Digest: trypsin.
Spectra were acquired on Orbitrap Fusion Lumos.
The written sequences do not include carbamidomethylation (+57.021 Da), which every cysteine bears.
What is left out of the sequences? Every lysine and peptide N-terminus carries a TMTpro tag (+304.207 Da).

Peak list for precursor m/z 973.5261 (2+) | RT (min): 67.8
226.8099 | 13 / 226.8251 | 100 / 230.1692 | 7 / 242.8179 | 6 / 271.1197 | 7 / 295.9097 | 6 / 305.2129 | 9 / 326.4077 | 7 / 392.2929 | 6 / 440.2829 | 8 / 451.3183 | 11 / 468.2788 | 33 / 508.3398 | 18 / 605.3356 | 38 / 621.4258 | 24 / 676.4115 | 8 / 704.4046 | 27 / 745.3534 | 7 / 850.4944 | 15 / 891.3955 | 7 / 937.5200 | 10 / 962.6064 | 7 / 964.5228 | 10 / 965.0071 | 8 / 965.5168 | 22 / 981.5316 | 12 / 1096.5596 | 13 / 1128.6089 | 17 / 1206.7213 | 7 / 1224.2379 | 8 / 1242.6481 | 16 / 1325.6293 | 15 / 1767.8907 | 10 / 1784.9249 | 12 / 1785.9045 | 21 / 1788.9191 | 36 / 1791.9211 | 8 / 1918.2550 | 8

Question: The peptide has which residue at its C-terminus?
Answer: K = lysine.

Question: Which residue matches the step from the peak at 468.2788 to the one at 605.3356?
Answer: The residue mass of histidine (H) is 137.0589, which matches the gap of 137.0568.

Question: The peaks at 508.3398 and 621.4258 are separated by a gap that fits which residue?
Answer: Here the gap is 113.0860, a match for leucine or isoleucine (L/I) with its residue mass of 113.0841.

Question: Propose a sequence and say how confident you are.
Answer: YHVNFMGGDLGK
ID confidence: almost certain

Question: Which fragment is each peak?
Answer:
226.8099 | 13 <?> / 226.8251 | 100 <?> / 230.1692 | 7 <?> / 242.8179 | 6 <?> / 271.1197 | 7 <?> / 295.9097 | 6 <?> / 305.2129 | 9 <whole tag> / 326.4077 | 7 <?> / 392.2929 | 6 <?> / 440.2829 | 8 <a1> / 451.3183 | 11 <y1> / 468.2788 | 33 <b1> / 508.3398 | 18 <y2> / 605.3356 | 38 <b2> / 621.4258 | 24 <y3> / 676.4115 | 8 <a3> / 704.4046 | 27 <b3> / 745.3534 | 7 <?> / 850.4944 | 15 <y6> / 891.3955 | 7 <?> / 937.5200 | 10 <a5> / 962.6064 | 7 <?> / 964.5228 | 10 <prec-H2O(2+)> / 965.0071 | 8 <prec-NH3(2+)> / 965.5168 | 22 <b5> / 981.5316 | 12 <y7> / 1096.5596 | 13 <b6> / 1128.6089 | 17 <y8> / 1206.7213 | 7 <?> / 1224.2379 | 8 <?> / 1242.6481 | 16 <y9> / 1325.6293 | 15 <b9> / 1767.8907 | 10 <?> / 1784.9249 | 12 <?> / 1785.9045 | 21 <?> / 1788.9191 | 36 <?> / 1791.9211 | 8 <?> / 1918.2550 | 8 <?>

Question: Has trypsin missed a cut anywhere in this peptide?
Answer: No, none.